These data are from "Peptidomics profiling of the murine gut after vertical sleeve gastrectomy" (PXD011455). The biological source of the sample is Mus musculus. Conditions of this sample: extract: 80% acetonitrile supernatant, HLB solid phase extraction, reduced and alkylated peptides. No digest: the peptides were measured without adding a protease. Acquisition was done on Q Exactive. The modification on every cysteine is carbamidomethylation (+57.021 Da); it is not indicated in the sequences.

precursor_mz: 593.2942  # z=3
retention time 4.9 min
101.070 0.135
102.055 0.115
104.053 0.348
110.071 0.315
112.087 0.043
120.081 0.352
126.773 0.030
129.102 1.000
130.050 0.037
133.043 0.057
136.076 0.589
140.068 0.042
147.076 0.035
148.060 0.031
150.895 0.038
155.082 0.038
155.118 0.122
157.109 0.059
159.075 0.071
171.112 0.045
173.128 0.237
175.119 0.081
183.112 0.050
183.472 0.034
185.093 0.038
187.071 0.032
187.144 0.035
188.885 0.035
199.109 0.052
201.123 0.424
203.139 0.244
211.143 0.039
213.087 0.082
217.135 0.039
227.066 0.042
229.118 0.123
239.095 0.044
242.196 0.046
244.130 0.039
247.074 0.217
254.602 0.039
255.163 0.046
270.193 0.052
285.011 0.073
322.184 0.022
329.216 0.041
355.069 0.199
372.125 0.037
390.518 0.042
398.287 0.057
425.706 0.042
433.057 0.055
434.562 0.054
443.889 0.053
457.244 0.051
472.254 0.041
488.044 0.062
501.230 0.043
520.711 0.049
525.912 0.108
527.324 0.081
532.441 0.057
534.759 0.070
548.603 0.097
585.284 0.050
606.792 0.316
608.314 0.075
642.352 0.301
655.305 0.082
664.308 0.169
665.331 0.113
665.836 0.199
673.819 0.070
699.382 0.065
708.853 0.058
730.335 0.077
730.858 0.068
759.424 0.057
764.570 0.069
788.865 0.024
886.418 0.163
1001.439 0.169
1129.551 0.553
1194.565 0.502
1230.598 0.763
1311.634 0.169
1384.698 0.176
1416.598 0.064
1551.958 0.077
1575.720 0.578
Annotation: 203.139 y2 +LA | 270.193 b2 +RI | 398.287 b3 +K | 527.324 b4 +E | 642.352 b5 +D | 886.418 b7 +ED | 1001.439 b8 +D | 501.230 b8^2 | 1129.551 b9 +K | 1230.598 b10 +T | 665.331 b11^2 +V | 730.858 b12^2 +M | 1575.720 b13 +D | 255.163 b4-18^2 | 606.792 b10-18^2 | 1311.634 b11-18 | 242.196 a2 | 329.216 internal KTV | 102.055 immonium E | 104.053 immonium M | 112.087 immonium R-17
Peptide call: RIKEDEDDKTVMDLA
Match confidence: confident
Alternatives: -
Modified residues: none
Formula: C73H124N20O29S
Theoretical neutral mass: 1776.8564 Da
Error: +2.5 ppm
Protein: Endoplasmin (Hsp90b1, P08113)
Residues: 700-714
Neutral mass: 1776.861 Da
Order not fixed by the main ion series: R1-I2, E6-D7, L14-A15